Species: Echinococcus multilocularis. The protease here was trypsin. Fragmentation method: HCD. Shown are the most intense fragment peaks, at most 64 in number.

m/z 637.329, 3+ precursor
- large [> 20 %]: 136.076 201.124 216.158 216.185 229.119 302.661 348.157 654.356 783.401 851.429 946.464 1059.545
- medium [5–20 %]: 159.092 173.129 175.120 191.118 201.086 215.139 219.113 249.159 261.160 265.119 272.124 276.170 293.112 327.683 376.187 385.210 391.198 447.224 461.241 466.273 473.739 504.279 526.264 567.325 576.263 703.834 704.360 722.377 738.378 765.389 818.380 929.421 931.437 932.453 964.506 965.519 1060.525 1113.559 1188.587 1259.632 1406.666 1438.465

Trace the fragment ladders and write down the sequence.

Precursor m/z 637.329 at 3+ works out to 1908.965 Da neutral mass.

y series, C-terminal end first, starting from the mass of water plus a proton (19.018):
y(n) 466.273: +447.255 = a gap, not read here
y(n) 567.325: +101.052 = T
y(n) 654.356: +87.031 = S
y(n) 783.401: +129.045 = E
y(n) 946.464: +163.063 = Y
y(n) 1059.545: +113.081 = L/I
y(n) 1188.587: +129.042 = E
y(n) 1259.632: +71.045 = A
From the end of the y ladder to the whole peptide (MH+): 650.34 = a gap, not read here

Series: b; read from: N-terminus; start: a proton (1.007):
b2 276.170: +275.163 = a gap that fits F + K (order open)
b3 391.198: +115.028 = D
b4 504.279: +113.081 = L/I
b6 722.377: +218.098 = a gap that fits A + F (order open)
b7 851.429: +129.052 = E
b8 964.506: +113.077 = L/I

Across the two ladders, b 504.279 to the complement of y 1259.632: 147.07 = F

These singly charged ions give only part of the sequence: <gap 275.163>DLFAELYEST<gap 447.255>. L is written for L/I.

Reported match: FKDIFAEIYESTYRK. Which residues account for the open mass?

275.163 Da is FK, whose residues add up to 275.163.
447.255 Da is YRK, whose residues add up to 447.259.
Calculated mass 1908.962 Da; observed 1908.965 Da.

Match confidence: firm, 99%
Peak assignments: 136.076 = immonium Y, 191.118 = internal-FA-CO, 201.086 = internal-AE, 201.124 = internal-DI-CO, 219.113 = internal-FA, 229.119 = internal-DI, 261.160 = internal-IF, 265.119 = internal-TY, 276.170 = b2, 293.112 = internal-YE, 327.683 = y5^2, 348.157 = internal-FAE, 376.187 = internal-DIF, 391.198 = b3, 447.224 = internal-DIFA, 461.241 = internal-IFAE, 466.273 = y3, 473.739 = y7^2, 504.279 = b4, 567.325 = y4, 654.356 = y5, 722.377 = b6, 765.389 = y6-H2O, 783.401 = y6, 851.429 = b7, 929.421 = y7-NH3, 946.464 = y7, 964.506 = b8, 1059.545 = y8, 1188.587 = y9, 1259.632 = y10